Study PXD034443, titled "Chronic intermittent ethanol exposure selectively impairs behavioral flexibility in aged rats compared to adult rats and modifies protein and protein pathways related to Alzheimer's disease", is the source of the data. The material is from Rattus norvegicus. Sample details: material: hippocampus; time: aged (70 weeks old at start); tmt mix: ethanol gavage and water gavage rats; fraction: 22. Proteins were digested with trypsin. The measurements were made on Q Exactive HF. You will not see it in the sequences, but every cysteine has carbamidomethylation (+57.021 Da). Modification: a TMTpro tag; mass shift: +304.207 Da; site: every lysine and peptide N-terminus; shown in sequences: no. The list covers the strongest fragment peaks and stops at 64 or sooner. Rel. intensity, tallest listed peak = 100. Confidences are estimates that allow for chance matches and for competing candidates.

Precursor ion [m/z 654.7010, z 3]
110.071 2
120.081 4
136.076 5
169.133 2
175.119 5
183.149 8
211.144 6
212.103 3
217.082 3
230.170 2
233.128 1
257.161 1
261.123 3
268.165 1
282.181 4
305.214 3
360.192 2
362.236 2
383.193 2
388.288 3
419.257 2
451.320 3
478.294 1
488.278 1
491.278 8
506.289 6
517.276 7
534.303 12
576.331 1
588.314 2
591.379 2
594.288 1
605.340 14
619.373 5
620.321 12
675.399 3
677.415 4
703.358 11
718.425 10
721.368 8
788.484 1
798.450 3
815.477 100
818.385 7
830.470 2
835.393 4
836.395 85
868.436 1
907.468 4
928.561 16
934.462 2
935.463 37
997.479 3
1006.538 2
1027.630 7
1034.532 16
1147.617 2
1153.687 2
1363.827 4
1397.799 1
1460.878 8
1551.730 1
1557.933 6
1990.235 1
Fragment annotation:
m/z 136.076: Imm-Y
m/z 175.119: y(1)
m/z 183.149: LP-CO internal
m/z 211.144: LP internal
m/z 217.082: TD internal
m/z 233.128: PY-CO internal
m/z 257.161: y(2)-NH3
m/z 261.123: PY internal
m/z 282.181: PLA internal
m/z 305.214: whole tag
m/z 360.192: PYV internal
m/z 362.236: b(1)
m/z 491.278: b(2)
m/z 517.276: y(4)-NH3
m/z 534.303: y(4)
m/z 588.314: y(5)-NH3
m/z 605.340: y(5)
m/z 620.321: b(3)
m/z 703.358: b(4)-H2O
m/z 718.425: y(6)
m/z 721.368: b(4)
m/z 798.450: y(7)-NH3
m/z 815.477: y(7)
m/z 818.385: b(5)-H2O
m/z 836.395: b(5)
m/z 907.468: a(6)
m/z 928.561: y(8)
m/z 935.463: b(6)
m/z 1006.538: a(7)
m/z 1027.630: y(9)
m/z 1034.532: b(7)
m/z 1147.617: b(8)
Rank 1: GEETDVVLPLAPYVR 0.99
PTMs: only the fixed ones | Molecular formula: C83[13C]7H145N19[15N]2O27 | Monoisotopic mass: 1961.0794 Da | Error: +0.9 ppm | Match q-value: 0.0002 | Measured neutral mass: 1961.081 Da | Order taken from the database: P12-V14